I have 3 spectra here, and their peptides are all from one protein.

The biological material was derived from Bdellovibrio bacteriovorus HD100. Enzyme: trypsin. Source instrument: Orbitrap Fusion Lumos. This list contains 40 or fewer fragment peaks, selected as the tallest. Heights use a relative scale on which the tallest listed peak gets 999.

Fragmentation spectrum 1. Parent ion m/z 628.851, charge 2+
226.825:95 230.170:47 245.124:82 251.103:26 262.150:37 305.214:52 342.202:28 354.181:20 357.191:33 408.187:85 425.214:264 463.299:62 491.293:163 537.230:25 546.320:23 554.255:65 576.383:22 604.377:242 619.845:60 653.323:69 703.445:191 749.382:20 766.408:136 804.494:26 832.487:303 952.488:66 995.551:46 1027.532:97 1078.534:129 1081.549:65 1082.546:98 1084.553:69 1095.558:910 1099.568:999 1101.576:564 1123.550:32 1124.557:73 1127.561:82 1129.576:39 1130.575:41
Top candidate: [TMTpro]-WLVEYSR (99%)
Peak labels:
y2-NH3: 245.124
y2: 262.150
cleaved tag: 305.214
internal LVE: 342.202
y3-NH3: 408.187
y3: 425.214
a1: 463.299
b1: 491.293
y4-NH3: 537.230
y4: 554.255
a2: 576.383
b2: 604.377
parent-H2O 2+: 619.845
y5: 653.323
b3: 703.445
y6-NH3: 749.382
y6: 766.408
a4: 804.494
b4: 832.487
b5: 995.551

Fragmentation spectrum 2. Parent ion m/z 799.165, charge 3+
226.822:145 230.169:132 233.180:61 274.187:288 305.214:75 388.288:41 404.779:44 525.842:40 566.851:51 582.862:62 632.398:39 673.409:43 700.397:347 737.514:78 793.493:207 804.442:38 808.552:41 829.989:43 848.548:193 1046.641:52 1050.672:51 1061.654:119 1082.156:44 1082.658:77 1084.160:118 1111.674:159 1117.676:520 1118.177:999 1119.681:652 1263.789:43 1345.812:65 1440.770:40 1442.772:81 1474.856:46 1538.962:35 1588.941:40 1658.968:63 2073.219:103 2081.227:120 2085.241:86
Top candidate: [TMTpro]-K[TMTpro]ALENVK[TMTpro]PSIEVR (99%)
Peak labels:
y2: 274.187
cleaved tag: 305.214
b2 2+: 404.779
b4 2+: 525.842
y7 2+: 566.851
b5 2+: 582.862
b6 2+: 632.398
y9 2+: 673.409
y6: 700.397
b1: 737.514
parent-NH3 3+: 793.493
b2: 808.552
y12 2+: 829.989
b7 2+: 848.548
b4: 1050.672
b11 2+: 1061.654
b6: 1263.789
y9: 1345.812
y10: 1474.856
y12: 1658.968

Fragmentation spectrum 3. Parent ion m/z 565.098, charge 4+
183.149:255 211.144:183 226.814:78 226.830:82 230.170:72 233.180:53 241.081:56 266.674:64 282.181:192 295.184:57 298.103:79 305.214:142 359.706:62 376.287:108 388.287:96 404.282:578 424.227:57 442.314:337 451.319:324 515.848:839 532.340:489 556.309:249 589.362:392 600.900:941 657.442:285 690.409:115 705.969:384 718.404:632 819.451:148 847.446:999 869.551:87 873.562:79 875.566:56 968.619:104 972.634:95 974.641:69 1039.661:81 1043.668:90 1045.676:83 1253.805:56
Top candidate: [TMTpro]-VQGEEPLAVFK[TMTpro]K[TMTpro] (99%)
Peak labels:
internal PL-CO: 183.149
internal PL: 211.144
internal PLA: 282.181
cleaved tag: 305.214
a1: 376.287
b1: 404.282
y2 2+: 442.314
y1: 451.319
y3 2+: 515.848
b2: 532.340
b3: 589.362
y5 2+: 600.900
y6 2+: 657.442
a4: 690.409
y7 2+: 705.969
b4: 718.404
a5: 819.451
b5: 847.446

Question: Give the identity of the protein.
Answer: Small ribosomal subunit protein uS7 (rpsG, Q6MJ12).

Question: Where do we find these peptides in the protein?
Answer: VQGEEPLAVFKK (54-65), KALENVKPSIEVR (65-77), WLVEYSR (104-110).

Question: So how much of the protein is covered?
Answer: The covered part amounts to 31 of 157 residues (20%).